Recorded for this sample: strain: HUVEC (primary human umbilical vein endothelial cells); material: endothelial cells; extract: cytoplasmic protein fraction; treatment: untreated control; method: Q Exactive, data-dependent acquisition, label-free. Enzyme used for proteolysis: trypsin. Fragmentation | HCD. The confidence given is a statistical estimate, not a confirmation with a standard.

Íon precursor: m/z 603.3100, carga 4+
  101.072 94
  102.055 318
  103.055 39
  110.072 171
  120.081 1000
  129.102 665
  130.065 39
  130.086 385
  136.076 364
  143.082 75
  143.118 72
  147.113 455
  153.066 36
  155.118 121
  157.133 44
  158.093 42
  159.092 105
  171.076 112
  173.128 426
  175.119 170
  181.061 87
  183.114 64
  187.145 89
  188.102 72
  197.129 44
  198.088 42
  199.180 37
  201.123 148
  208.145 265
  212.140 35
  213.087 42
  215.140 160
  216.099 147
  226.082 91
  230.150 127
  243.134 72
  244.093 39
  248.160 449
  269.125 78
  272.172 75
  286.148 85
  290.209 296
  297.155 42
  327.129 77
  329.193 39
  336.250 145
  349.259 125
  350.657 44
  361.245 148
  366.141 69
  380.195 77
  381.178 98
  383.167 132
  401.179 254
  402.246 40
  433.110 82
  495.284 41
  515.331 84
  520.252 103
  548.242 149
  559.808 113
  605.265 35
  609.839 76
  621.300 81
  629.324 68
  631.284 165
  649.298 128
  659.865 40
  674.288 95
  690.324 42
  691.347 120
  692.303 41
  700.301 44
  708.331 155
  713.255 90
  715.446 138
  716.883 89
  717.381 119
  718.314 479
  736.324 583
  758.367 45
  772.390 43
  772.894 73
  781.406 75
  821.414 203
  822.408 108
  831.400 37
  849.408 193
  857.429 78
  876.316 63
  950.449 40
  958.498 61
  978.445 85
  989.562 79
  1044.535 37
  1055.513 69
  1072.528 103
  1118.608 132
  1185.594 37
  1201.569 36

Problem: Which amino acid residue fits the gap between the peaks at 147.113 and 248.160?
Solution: Delta = 101.047; match: threonine (T) (residue mass 101.048).

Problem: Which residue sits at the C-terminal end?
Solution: Residue: lysine (K).

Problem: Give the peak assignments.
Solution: 147.113 is y1 +K, 248.160 is y2 +T, 361.245 is y3 +L, 989.562 is y8, 495.284 is y8^2, 1118.608 is y9 +E, 559.808 is y9^2, 659.865 is y11^2 +TV, 716.883 is y12^2 +N, 781.406 is y13^2 +E, 286.148 is b2 +ER, 401.179 is b3 +D, 548.242 is b4 +F, 649.298 is b5 +T, 736.324 is b6 +S, 849.408 is b7 +L, 978.445 is b8 +E, 129.102 is y1-H2O, 130.086 is y1-NH3, 230.150 is y2-H2O, 772.894 is y13-NH3^2, 269.125 is b2-NH3, 383.167 is b3-H2O, 631.284 is b5-H2O, 718.314 is b6-H2O, 831.400 is b7-H2O, 102.055 is a1, 520.252 is a4, 621.300 is a5, 708.331 is a6, 821.414 is a7, 173.128 is SL-CO internal, 183.114 is SL-H2O internal, 187.145 is LT-CO internal, 188.102 is NT-CO internal, 197.129 is LT-H2O internal, 198.088 is NT-H2O internal, 201.123 is SL internal, 215.140 is LT internal, 216.099 is NT internal, 226.082 is EN-H2O internal, 243.134 is LE internal, 244.093 is EN internal, 120.081 is immonium F, 717.381 is y12^2 13C

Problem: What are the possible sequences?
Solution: ERDFTSLENTVEERLTELTK
Estimated probability: 99%

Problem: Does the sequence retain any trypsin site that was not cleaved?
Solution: 2: after R2 and R14.

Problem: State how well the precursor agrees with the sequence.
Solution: +3.5 ppm, based on a calculated m/z of 603.3079.

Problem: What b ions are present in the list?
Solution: b2, b3, b4, b5, b6, b7 and b8.

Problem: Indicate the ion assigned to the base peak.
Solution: At m/z 120.081: immonium F, corresponding to the immonium ion of phenylalanine.